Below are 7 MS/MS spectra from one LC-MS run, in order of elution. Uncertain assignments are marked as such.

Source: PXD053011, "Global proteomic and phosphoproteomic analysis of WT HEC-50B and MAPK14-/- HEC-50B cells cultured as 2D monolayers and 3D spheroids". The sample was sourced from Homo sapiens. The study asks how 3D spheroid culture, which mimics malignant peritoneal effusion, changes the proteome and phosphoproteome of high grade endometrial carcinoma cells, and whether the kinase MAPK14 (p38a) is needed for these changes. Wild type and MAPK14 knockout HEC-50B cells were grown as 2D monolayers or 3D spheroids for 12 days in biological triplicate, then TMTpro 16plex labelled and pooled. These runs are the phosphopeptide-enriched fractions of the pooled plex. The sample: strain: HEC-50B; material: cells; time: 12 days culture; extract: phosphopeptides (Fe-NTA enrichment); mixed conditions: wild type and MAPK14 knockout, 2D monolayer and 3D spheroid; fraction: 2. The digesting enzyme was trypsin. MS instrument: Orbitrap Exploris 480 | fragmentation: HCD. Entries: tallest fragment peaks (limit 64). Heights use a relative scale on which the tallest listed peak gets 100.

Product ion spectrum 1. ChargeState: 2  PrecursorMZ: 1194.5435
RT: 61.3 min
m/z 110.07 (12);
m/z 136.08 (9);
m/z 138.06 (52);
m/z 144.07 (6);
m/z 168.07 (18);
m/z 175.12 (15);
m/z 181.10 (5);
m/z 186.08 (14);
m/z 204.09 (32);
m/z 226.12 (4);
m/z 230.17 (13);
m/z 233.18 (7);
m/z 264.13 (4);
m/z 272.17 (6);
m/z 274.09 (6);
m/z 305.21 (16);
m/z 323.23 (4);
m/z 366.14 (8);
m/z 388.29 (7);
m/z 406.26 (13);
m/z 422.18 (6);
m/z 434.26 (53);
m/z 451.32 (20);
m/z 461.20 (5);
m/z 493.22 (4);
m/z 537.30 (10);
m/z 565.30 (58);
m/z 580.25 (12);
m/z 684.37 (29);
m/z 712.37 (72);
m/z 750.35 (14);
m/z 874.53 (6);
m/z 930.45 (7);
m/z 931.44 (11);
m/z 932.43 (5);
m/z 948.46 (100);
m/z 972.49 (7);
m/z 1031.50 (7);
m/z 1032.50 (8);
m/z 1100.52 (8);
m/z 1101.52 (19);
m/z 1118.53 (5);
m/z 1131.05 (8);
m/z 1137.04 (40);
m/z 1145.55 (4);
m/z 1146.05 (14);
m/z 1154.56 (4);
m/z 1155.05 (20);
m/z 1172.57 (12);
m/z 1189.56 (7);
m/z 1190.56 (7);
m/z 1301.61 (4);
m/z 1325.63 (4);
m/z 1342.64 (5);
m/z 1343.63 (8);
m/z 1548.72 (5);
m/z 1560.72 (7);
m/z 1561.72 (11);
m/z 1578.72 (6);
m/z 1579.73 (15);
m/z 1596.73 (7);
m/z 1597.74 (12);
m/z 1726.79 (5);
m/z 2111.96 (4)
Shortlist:
- (tmtpro)-EMFPYEAST(ph)PTGISASC(cam)R (moderate)
- (tmtpro)-EMFPYEAS(ph)TPTGISASC(cam)R (very weak)
The fragments leave the site open.
Ion assignments, taking the likeliest candidate: 948.46 y9 | 712.37 b3 | 565.30 b2 | 434.26 b1 | 684.37 a3 | 1101.52 b6 | 305.21 whole tag | 175.12 y1 | 750.35 y7 | 406.26 a1 | 580.25 y5 | 1597.74 b12-H3PO4 | 1172.57 b7 | 537.30 a2 | 136.08 imm. Y | 1343.63 b9-H3PO4 isotope | 1032.50 y10-H3PO4 isotope | 1031.50 y10-H3PO4 | 930.45 y9-H2O | 1190.56 y12-H3PO4 isotope | 972.49 b5 | 1189.56 y12-H3PO4 | 422.18 y3 | 1578.72 y15-H3PO4 | 461.20 int(PYEA) | 1118.53 y11-H3PO4 | 1342.64 b9-H3PO4 | 1145.55 precursor-H3PO4^2+ | 493.22 y4

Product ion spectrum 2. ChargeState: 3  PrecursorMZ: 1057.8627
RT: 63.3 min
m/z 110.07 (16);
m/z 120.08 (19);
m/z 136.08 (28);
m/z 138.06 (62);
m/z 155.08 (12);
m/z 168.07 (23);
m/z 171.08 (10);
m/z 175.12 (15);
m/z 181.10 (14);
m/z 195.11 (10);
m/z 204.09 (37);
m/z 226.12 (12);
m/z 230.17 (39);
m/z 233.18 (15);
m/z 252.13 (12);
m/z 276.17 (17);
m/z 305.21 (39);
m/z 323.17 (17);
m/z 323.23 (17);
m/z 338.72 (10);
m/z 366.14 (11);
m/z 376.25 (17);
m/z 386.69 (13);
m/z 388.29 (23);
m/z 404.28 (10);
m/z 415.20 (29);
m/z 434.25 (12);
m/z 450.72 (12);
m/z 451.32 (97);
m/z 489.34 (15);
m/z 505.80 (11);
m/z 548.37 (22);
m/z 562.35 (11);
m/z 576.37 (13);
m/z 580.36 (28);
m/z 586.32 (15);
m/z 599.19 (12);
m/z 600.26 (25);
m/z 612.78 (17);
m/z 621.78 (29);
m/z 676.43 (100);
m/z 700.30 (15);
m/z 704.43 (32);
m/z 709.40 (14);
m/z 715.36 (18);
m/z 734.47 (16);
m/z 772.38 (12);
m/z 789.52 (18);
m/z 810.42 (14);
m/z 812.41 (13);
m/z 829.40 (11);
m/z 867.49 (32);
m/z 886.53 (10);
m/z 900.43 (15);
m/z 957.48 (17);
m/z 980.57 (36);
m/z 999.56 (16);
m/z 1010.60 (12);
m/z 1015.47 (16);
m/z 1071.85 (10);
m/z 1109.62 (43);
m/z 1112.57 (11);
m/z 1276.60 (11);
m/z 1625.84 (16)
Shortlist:
- (tmtpro)-TAVQYIES(ph)SDSEEIETSELPQK(tmtpro) (very weak)
- (tmtpro)-TAVQYIESSDSEEIETS(ph)ELPQK(tmtpro) (very weak)
- (tmtpro)-TAVQYIESS(ph)DSEEIETSELPQK(tmtpro) (very weak)
- (tmtpro)-TAVQYIESSDSEEIET(ph)SELPQK(tmtpro) (very weak)
The fragments leave the site open.
Ion assignments, taking the likeliest candidate: 676.43 y3 | 451.32 y1 | 1109.62 b7 | 305.21 whole tag | 980.57 b6 | 867.49 b5 | 704.43 b4 | 136.08 imm. Y | 548.37 a3 | 789.52 y4 | 576.37 b3 | 562.35 y2-NH3 | 338.72 y3^2+

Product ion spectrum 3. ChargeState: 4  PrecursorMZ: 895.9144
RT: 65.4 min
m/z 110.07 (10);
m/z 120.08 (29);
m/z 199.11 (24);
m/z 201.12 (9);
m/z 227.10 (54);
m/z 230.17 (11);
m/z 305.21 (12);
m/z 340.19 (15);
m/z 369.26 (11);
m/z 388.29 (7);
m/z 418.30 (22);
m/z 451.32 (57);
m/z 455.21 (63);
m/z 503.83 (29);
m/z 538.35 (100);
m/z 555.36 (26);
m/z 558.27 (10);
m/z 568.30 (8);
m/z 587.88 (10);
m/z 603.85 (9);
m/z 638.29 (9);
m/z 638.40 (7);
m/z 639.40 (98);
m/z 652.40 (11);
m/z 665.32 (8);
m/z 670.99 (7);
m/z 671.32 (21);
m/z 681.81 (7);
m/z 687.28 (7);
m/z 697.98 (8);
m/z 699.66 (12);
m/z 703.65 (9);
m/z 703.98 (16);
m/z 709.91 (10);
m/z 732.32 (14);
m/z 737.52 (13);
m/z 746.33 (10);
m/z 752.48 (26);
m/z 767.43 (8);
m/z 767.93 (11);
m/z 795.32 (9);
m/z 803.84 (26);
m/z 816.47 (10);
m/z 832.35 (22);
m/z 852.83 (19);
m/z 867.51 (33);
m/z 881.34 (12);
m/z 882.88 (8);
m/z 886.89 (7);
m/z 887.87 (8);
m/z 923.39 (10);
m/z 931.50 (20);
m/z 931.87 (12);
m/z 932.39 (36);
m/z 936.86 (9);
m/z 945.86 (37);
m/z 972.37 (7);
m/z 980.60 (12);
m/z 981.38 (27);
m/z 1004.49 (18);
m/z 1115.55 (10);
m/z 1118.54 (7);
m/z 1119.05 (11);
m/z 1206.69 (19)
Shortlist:
- (tmtpro)-LHGGFDS(ph)DC(cam)SEDGEALNGEPELDLTSK(tmtpro) (very strong)
Elemental formula: C135[13C]14H233N34[15N]4O59PS
Calculated monoisotopic mass: 3579.6209 Da
Cleavages seen: 17 of 26
Ion assignments: 538.35 y2 | 639.40 y3 | 455.21 int(PELD) | 451.32 y1 | 227.10 int(EP) | 945.86 b14^2+ | 932.39 b15-H3PO4^2+ | 867.51 y5 | 120.08 imm. F | 981.38 b15^2+ | 752.48 y4 | 555.36 b2 | 803.84 b12-H3PO4^2+ | 199.11 int(EP-CO) | 418.30 b1 | 832.35 b13-H3PO4^2+ | 931.50 b6 | 1206.69 y8 | 852.83 b12^2+ | 340.19 int(PEL) | 305.21 whole tag | 980.60 y6 | 881.34 b13^2+ | 816.47 b5 | 558.27 b8-H3PO4^2+ | 746.33 b11-H3PO4^2+ | 110.07 imm. H | 1115.55 b8-H3PO4 | 603.85 y8^2+ | 936.86 b14-H2O^2+ | 638.29 b9-H3PO4^2+ | 795.32 b11^2+ | 568.30 int(PELDL) | 681.81 b10-H3PO4^2+ | 972.37 b15-H2O^2+ | 687.28 b9^2+

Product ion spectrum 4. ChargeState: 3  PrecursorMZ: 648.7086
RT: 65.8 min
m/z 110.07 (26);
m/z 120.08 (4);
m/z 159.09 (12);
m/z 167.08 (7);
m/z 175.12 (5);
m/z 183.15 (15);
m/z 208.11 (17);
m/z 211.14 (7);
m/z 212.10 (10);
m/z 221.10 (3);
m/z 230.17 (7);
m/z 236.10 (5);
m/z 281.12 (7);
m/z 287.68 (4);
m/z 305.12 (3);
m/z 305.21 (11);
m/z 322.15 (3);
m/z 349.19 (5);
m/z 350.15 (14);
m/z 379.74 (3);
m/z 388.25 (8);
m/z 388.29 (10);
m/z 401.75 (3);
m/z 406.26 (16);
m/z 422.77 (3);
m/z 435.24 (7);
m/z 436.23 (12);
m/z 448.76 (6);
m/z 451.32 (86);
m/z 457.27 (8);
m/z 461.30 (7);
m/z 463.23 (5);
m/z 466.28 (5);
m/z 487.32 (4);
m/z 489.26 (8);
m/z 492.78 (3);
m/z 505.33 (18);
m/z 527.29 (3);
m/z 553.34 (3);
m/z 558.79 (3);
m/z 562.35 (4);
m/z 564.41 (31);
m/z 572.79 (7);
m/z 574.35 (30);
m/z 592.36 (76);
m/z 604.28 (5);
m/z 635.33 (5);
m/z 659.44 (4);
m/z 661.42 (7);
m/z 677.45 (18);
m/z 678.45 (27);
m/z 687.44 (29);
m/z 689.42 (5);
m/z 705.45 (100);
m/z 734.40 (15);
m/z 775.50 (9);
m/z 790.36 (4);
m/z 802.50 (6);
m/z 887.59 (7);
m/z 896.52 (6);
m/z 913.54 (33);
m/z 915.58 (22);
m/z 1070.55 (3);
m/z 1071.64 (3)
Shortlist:
- (tmtpro)-TVSLPLSS(ph)PNIK(tmtpro) (strong)
- (tmtpro)-TVSLPLS(ph)SPNIK(tmtpro) (very weak)
The fragments leave the site open.
Elemental formula: C72[13C]14H149N16[15N]4O27P
Calculated monoisotopic mass: 1943.0990 Da
Cleavages seen: 10 of 11
Ion assignments, taking the likeliest candidate: 705.45 b4 | 451.32 y1 | 592.36 b3 | 564.41 y2 | 574.35 b3-H2O | 687.44 b4-H2O | 678.45 y3 | 915.58 b6 | 505.33 b2 | 677.45 a4 | 406.26 b1 | 183.15 int(LP-CO) | 305.21 whole tag | 212.10 int(PN) | 775.50 y4 | 388.25 y4^2+ | 661.42 y3-NH3 | 887.59 a6 | 211.14 int(LP) | 802.50 b5 | 466.28 y6-H3PO4^2+ | 487.32 b2-H2O | 422.77 y5-H3PO4^2+ | 1071.64 b8-H3PO4 | 379.74 y4-NH3^2+

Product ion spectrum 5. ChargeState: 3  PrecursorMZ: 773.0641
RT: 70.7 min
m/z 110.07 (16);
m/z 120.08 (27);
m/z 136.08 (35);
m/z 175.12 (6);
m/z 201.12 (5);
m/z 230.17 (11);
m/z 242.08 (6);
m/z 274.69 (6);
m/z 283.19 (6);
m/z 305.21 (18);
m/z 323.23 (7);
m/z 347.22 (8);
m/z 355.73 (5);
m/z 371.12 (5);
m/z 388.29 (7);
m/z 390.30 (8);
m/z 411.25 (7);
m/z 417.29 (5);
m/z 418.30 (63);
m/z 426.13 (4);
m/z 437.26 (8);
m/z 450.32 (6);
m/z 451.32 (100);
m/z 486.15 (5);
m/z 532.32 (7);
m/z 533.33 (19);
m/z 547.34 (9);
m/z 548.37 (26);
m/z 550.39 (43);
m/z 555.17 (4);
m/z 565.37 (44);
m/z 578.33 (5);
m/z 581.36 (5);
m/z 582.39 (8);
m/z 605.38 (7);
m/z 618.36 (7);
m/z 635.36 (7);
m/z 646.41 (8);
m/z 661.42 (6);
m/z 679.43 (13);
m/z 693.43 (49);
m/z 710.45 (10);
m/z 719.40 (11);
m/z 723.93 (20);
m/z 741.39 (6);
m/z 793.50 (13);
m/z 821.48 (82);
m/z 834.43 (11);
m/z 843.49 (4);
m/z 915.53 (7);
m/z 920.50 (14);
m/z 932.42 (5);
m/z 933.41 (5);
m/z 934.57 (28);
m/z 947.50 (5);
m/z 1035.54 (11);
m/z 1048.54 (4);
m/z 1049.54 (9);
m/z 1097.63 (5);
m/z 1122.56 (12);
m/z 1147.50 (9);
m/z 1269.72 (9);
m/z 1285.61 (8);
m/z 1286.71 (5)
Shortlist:
- (tmtpro)-LFQQIYSDGS(ph)DEVK(tmtpro) (strong)
Elemental formula: C88[13C]14H160N19[15N]4O35P
Calculated monoisotopic mass: 2316.1536 Da
Cleavages seen: 9 of 13
Ion assignments: 451.32 y1 | 821.48 b4 | 418.30 b1 | 693.43 b3 | 565.37 b2 | 550.39 y2 | 136.08 imm. Y | 934.57 b5 | 120.08 imm. F | 305.21 whole tag | 920.50 y6-H3PO4 | 679.43 y3 | 1122.56 y8-H3PO4 | 1035.54 y7-H3PO4 | 390.30 a1 | 661.42 y3-H2O | 1097.63 b6

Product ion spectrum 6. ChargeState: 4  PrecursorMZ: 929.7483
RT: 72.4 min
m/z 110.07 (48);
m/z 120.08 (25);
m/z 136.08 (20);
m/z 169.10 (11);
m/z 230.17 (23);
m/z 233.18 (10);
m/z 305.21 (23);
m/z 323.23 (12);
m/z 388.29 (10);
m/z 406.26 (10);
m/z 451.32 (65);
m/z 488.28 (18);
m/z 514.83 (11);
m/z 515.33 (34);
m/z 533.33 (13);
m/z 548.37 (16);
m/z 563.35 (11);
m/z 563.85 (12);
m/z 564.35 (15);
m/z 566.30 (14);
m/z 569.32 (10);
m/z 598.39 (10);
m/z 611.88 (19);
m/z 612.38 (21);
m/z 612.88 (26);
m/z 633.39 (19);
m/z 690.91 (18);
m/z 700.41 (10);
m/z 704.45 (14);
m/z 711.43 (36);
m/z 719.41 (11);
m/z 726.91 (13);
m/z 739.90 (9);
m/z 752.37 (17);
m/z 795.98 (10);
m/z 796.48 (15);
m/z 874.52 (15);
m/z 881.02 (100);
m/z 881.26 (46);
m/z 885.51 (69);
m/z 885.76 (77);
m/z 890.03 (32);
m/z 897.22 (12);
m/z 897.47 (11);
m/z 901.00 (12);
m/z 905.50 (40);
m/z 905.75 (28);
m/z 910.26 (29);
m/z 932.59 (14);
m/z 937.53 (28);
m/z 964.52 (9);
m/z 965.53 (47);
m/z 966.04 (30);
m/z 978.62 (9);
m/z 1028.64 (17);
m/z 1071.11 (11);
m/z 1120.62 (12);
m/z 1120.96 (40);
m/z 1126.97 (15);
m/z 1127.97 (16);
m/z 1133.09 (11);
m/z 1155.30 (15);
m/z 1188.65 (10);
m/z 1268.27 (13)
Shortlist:
- (tmtpro)-TNILQYASTRPPTLS(ph)PIPHIPRS(ph)PYK(tmtpro) (strong)
Elemental formula: C151[13C]14H267N39[15N]4O49P2
Calculated monoisotopic mass: 3714.9549 Da
Cleavages seen: 8 of 25
Ion assignments: 451.32 y1 | 110.07 imm. H | 711.43 y3 | 305.21 whole tag | 136.08 imm. Y | 633.39 b3 | 690.91 y9-H3PO4^2+ | 796.48 y11-H3PO4^2+ isotope | 874.52 b5 | 566.30 y6^2+ | 726.91 b10^2+ | 795.98 y11-H3PO4^2+ | 406.26 b1 | 739.90 y9^2+

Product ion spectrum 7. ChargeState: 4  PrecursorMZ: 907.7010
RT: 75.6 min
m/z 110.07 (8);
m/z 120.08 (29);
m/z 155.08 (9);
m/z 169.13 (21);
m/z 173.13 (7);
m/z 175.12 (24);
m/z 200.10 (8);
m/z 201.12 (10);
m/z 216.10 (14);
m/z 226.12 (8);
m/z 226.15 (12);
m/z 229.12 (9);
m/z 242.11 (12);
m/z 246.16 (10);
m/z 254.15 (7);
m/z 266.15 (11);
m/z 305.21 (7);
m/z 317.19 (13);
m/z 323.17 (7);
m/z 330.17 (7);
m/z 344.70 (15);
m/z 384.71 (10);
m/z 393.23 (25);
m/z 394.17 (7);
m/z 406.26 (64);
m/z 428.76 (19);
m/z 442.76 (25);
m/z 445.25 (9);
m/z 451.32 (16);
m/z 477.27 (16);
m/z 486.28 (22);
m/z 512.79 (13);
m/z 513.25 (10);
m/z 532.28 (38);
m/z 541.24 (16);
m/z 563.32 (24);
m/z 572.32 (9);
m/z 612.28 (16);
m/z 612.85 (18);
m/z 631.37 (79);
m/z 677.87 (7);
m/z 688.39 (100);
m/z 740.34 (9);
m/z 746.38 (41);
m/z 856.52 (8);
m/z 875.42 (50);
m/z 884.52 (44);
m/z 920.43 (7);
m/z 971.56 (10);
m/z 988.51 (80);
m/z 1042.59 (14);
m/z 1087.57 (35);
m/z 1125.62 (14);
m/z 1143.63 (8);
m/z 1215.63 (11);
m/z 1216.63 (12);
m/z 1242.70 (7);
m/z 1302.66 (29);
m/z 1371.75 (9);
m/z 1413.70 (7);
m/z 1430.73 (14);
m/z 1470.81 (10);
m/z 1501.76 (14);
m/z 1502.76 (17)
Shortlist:
- (tmtpro)-TPQGPVSATVEVSS(ph)PTGFAQSQVLEDVSQAAR (moderate)
- (tmtpro)-TPQGPVSATVEVS(ph)SPTGFAQSQVLEDVSQAAR (very weak)
- (tmtpro)-TPQGPVSATVEVSSPT(ph)GFAQSQVLEDVSQAAR (very weak)
The fragments leave the site open.
Ion assignments, taking the likeliest candidate: 688.39 b4 | 988.51 y9 | 631.37 b3 | 406.26 b1 | 875.42 y8 | 884.52 b6 | 746.38 y7 | 532.28 y5 | 1087.57 y10 | 1302.66 y12 | 120.08 imm. F | 175.12 y1 | 1502.76 y14 isotope | 1042.59 b8 | 216.10 int(QS) | 1430.73 y13 | 1501.76 y14 | 1125.62 b9-H2O | 317.19 y3 | 1216.63 y11 isotope | 1215.63 y11 | 1470.81 b12 | 246.16 y2 | 201.12 int(TV) | 445.25 y4 | 229.12 int(VE) | 155.08 int(GP) | 1371.75 b11 | 226.12 int(PQ) | 1143.63 b9 | 200.10 int(AQ) | 856.52 a6 | 254.15 int(GPV) | 330.17 int(TVE) | 1242.70 b10 | 1413.70 y13-NH3 | 305.21 whole tag | 173.13 int(TV-CO)